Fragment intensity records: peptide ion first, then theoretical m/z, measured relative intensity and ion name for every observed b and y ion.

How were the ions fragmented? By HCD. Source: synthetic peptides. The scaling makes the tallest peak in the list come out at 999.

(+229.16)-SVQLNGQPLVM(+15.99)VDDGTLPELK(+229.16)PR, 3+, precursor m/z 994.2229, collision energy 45
175.119 150 y1+
272.172 140 y2+
317.202 280 b1+
371.760 20 y4++
416.271 340 b2+
484.808 100 y6++
541.350 30 y7++
544.329 999 b3+
620.385 40 y9++
629.430 140 y3+
657.413 370 b4+
742.514 150 y4+
771.456 280 b5+
828.478 270 b6+
956.536 519 b7+
968.609 370 y6+
1081.693 90 y7+
1166.673 30 b9+
1239.762 220 y9+
1354.789 90 y10+
1469.816 40 y11+
1568.885 30 y12+

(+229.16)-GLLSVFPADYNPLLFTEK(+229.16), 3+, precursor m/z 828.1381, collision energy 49
287.192 240 b1+
376.276 350 y1+
400.276 440 b2+
505.318 190 y2+
513.360 500 b3+
600.392 999 b4+
606.366 210 y3+
699.460 599 b5+
753.434 140 y4+
846.529 380 b6+
866.518 70 y5+
1014.619 20 b8+
1076.655 10 y7+
1129.646 90 b9+

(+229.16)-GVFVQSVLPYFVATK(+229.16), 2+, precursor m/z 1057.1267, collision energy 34
287.192 100 b1+
376.276 290 y1+
386.260 310 b2+
477.323 310 y2+
533.328 430 b3+
548.361 430 y3+
632.397 480 b4+
647.429 160 y4+
760.456 370 b5+
794.497 130 y5+
847.488 330 b6+
946.556 559 b7+
957.561 40 y6+
1054.613 999 y7+
1059.640 829 b8+
1167.698 330 y8+
1266.766 80 y9+
1319.756 40 b10+
1353.798 170 y10+
1466.824 40 b11+
1481.857 120 y11+
1565.893 40 b12+
1580.925 50 y12+
1636.930 10 b13+
1727.993 30 y13+

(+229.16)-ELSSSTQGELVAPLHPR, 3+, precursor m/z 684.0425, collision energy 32
175.119 80 y1+
205.119 20 y3++
272.172 250 y2+
310.187 240 y5++
345.706 150 y6++
359.213 50 b1+
395.240 20 y7++
409.231 180 y3+
451.782 20 y8++
472.297 110 b2+
522.315 60 y4+
559.329 150 b3+
608.844 10 y11++
619.367 999 y5+
646.361 240 b4+
690.405 929 y6+
733.393 300 b5+
789.473 719 y7+
834.441 250 b6+
889.978 10 b15++
902.557 290 y8+
962.499 180 b7+
1019.521 110 b8+
1031.600 80 y9+
1088.621 230 y10+
1148.563 380 b9+
1216.680 20 y11+
1261.647 100 b10+
1360.716 30 b11+
1431.753 20 b12+

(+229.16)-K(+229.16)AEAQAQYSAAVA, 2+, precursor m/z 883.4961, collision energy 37
189.123 30 y2+
529.324 360 b6++
587.428 60 b1+
593.353 999 b7++
658.465 20 b2+
674.885 320 b8++
718.401 320 b9++
753.919 90 b10++
787.508 50 b3+
789.438 40 b11++
858.545 40 b4+
986.604 90 b5+
1057.641 70 b6+
1185.699 50 b7+

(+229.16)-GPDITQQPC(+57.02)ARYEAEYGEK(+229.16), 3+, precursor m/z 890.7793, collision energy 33
287.192 222 b1+
376.276 444 y1+
499.271 999 b3+
562.340 222 y3+
612.355 222 b4+
713.403 111 b5+
725.403 222 y4+
727.375 111 b11++
841.462 222 b6+
851.409 222 y12++
873.428 111 b13++
925.483 222 y6+
969.520 333 b7+
973.467 222 b15++
1029.991 111 y15++
1086.533 555 y16++

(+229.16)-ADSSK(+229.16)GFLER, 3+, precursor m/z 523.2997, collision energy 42
175.119 999 y1+
301.207 120 b1+
304.162 60 y2+
416.234 380 b2+
417.246 90 y3+
474.282 120 b5++
489.800 30 y6++
502.792 549 b6++
533.316 40 y7++
564.314 30 y4+
576.327 519 b7++
576.832 619 y8++
590.298 50 b4+
621.336 90 y5+
632.869 150 b8++
634.346 90 y9++
697.390 210 b9++

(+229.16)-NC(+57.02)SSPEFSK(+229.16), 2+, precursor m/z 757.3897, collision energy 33
344.213 340 b1+
376.276 350 y1+
463.308 320 y2+
504.244 320 b2+
591.276 290 b3+
610.376 370 y3+
678.308 659 b4+
739.419 50 y4+
836.472 999 y5+
904.403 360 b6+
923.504 290 y6+
1010.536 250 y7+
1051.472 190 b7+
1138.504 80 b8+
1170.566 310 y8+

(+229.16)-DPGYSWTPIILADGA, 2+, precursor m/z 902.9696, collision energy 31
147.076 60 y2+
262.103 110 y3+
333.140 70 y4+
345.197 160 b1+
446.225 130 y5+
559.309 40 y6+
662.335 220 b4+
749.367 80 b5+
870.493 70 y9+
935.446 250 b6+
1036.494 999 b7+
1246.631 380 b9+
1359.715 230 b10+

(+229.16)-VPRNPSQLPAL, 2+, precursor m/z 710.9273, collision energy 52
132.102 70 y1+
203.139 120 y2+
300.192 150 y3+
329.239 999 b1+
397.248 40 b5++
426.291 30 b2+
440.764 80 b6++
504.793 60 b7++
582.393 60 b3+
696.435 40 b4+
880.520 40 b6+
1008.579 30 b7+

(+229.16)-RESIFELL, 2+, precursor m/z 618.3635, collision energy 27
132.102 40 y1+
245.186 120 y2+
358.219 20 b4++
386.271 20 b1+
431.753 80 b5++
496.274 619 b6++
515.314 30 b2+
552.816 999 b7++
715.430 30 b4+
862.498 40 b5+
991.541 110 b6+
1104.625 20 b7+